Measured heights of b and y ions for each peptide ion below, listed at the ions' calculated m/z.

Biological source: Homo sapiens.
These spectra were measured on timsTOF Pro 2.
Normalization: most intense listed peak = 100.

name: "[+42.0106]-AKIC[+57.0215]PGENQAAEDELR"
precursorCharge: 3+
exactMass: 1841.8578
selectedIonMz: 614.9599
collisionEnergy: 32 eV
peak_mz: [288.203, 417.246, 523.249, 556.264, 778.338, 801.365, 865.412]
relInt: [92, 50, 17, 100, 19, 67, 55]
label: ["y2", "y3", "y9^2", "b10^2", "b14^2", "y14^2", "y15^2"]

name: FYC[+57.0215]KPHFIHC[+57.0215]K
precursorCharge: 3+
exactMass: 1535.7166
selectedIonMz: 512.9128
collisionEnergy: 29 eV
peak_mz: [307.143, 311.139, 444.202, 469.737, 533.784, 613.800, 695.331, 695.813, 696.317, 704.355, 841.414, 938.466, 1066.562, 1093.529]
relInt: [34, 45, 36, 41, 49, 23, 38, 100, 25, 59, 25, 41, 23, 22]
label: ["y2", "b2", "y3", "y7^2", "y8^2", "y9^2", "y10^2", "b10^2", "b5", "y5", "y6", "y7", "y8", "b8"]

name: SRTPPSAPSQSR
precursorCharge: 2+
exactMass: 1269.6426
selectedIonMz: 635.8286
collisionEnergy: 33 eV
peak_mz: [345.188, 697.363, 732.363, 829.416, 926.469, 1009.506, 1027.517]
relInt: [86, 85, 25, 73, 82, 77, 100]
label: ["b3", "b7", "y7", "y8", "y9", "b10", "y10"]

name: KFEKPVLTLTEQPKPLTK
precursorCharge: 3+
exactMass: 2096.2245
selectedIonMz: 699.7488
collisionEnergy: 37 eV
peak_mz: [248.160, 276.171, 405.213, 406.255, 421.760, 458.297, 470.777, 521.301, 528.826, 533.308, 586.392, 628.366, 643.871, 683.445, 782.969, 811.504, 842.513, 847.017, 911.538, 925.543, 940.546, 943.561, 976.067, 1041.594, 1154.678, 1255.726, 1368.810, 1564.931]
relInt: [48, 39, 86, 77, 85, 47, 64, 64, 85, 56, 60, 62, 100, 56, 26, 20, 51, 56, 55, 33, 31, 30, 30, 57, 66, 35, 7, 24]
label: ["y2", "b2", "b3", "y7^2", "b7^2", "y4", "y8^2", "y9^2", "b9^2", "b4", "y5", "y11^2", "b11^2", "y6", "y14^2", "y7", "b7", "y15^2", "y16^2", "b16^2", "y8", "b8", "b17^2", "y9", "y10", "y11", "y12", "y14"]

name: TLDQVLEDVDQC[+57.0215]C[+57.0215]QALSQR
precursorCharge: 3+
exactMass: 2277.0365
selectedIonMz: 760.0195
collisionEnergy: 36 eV
peak_mz: [303.178, 330.166, 390.210, 431.714, 458.225, 503.294, 511.729, 557.293, 574.331, 575.758, 633.272, 670.377, 682.806, 702.389, 740.319, 799.420, 804.841, 861.383, 862.420, 914.447, 974.946, 1013.515, 1022.451, 1032.460, 1128.542, 1150.509, 1256.600, 1265.536, 1364.604, 1479.631, 1576.662, 1608.674]
relInt: [31, 38, 78, 47, 56, 100, 37, 80, 63, 97, 36, 77, 56, 54, 47, 87, 37, 33, 48, 35, 53, 28, 26, 46, 24, 29, 21, 30, 11, 30, 21, 17]
label: ["y2", "b3", "y3", "y7^2", "b4", "y4", "y8^2", "b5", "y5", "y9^2", "y10^2", "b6", "y11^2", "y6", "y12^2", "b7", "y13^2", "y14^2", "y7", "b8", "y16^2", "b9", "y8", "y17^2", "b10", "y9", "b11", "y10", "y11", "y12", "b13", "y13"]

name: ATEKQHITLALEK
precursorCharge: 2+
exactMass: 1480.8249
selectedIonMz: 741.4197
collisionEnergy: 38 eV
peak_mz: [276.155, 389.239, 460.277, 558.288, 573.361, 674.408, 787.492, 808.431, 924.551, 1052.610, 1093.600, 1180.705, 1206.684, 1335.727]
relInt: [79, 91, 70, 54, 99, 94, 67, 53, 100, 53, 10, 71, 24, 10]
label: ["y2", "y3", "y4", "b5", "y5", "y6", "y7", "b7", "y8", "y9", "b10", "y10", "b11", "b12"]

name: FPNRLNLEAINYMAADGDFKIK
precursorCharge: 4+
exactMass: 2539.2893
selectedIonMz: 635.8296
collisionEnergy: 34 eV
peak_mz: [268.184, 388.292, 411.721, 428.245, 482.759, 492.767, 528.285, 535.360, 548.279, 584.827, 628.357, 629.810, 641.849, 650.387, 686.832, 707.409, 723.380, 742.399, 743.374, 822.436, 824.419, 843.414, 855.484, 893.473, 964.510, 984.526, 1055.563, 1095.550, 1168.647, 1282.690, 1372.657, 1445.754]
relInt: [72, 54, 66, 41, 92, 54, 74, 40, 62, 63, 77, 41, 45, 25, 14, 61, 89, 58, 47, 63, 15, 84, 41, 85, 100, 45, 28, 23, 36, 59, 30, 36]
label: ["y4^2", "y3", "y7^2", "b7^2", "y9^2", "b8^2", "b9^2", "y4", "y10^2", "b10^2", "b5", "y11^2", "b11^2", "y5", "y12^2", "y6", "b12^2", "b6", "y13^2", "y7", "b14^2", "y15^2", "b7", "y8", "y9", "b8", "b9", "y10", "b10", "b11", "y12", "b12"]

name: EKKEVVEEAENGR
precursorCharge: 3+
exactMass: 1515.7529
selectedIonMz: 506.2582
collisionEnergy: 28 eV
peak_mz: [346.183, 421.735, 475.226, 546.263, 630.315, 675.306, 713.419, 804.348, 903.417]
relInt: [42, 60, 47, 53, 100, 66, 50, 38, 60]
label: ["y3", "b7^2", "y4", "y5", "y11^2", "y6", "b6", "y7", "y8"]